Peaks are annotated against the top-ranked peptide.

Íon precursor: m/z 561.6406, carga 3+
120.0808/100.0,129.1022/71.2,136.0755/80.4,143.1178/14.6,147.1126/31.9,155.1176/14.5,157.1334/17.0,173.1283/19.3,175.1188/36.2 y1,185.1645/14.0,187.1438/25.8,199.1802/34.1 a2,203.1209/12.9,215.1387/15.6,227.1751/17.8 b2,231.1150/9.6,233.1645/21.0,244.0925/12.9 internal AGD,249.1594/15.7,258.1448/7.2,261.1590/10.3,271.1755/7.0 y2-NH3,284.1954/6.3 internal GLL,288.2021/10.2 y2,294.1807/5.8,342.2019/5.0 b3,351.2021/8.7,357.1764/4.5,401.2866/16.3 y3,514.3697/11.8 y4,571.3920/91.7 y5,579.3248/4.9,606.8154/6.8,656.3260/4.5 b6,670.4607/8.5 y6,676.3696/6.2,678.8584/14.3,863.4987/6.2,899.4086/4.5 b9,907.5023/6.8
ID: ILDEGQAGDNVGLLLR
Estimated probability: 99%
Mods: none
Formula: C72H123N21O25
Mass error: +0.0 ppm
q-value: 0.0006
Residues the ladder does not order: E4-Q6, A7-D9

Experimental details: The proteins underwent trypsin digestion. Acquisition instrument: Q Exactive HF.